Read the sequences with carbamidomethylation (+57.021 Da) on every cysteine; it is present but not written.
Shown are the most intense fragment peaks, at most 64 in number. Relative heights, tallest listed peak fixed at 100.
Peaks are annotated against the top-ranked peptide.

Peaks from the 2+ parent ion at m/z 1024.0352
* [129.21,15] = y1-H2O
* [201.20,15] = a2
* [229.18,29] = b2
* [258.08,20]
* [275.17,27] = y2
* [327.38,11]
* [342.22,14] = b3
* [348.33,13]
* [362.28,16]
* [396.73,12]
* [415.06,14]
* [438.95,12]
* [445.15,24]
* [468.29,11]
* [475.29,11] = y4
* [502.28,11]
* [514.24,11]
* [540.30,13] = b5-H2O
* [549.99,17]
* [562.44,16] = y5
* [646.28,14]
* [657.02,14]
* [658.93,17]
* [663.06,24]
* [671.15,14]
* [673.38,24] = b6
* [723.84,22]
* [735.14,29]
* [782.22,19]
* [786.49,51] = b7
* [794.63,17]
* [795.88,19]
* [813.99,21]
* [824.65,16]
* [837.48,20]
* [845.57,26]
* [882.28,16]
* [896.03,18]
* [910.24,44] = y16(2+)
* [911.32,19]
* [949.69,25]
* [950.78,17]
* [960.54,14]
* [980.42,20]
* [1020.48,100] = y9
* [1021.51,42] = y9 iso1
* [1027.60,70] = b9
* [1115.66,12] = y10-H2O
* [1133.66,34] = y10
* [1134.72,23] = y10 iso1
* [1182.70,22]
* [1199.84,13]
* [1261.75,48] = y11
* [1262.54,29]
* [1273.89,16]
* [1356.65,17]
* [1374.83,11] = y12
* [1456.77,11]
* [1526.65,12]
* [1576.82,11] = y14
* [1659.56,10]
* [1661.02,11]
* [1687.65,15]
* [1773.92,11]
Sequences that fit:
1) VELESDIKLPEMTSSIQK - confident
Modifications: none
Formula: C88H151N21O32S
Calculated mass: 2046.0555 Da
Share of listed intensity explained: 45%

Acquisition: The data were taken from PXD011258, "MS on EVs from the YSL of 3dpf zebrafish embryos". The biological material was derived from Danio rerio. Sample details: material: extracellular vesicles. For digestion, trypsin was used. The fragmentation method was HCD, and the measurements were made on LTQ Orbitrap. Low-resolution MS/MS; allow 0.5 m/z on fragment masses.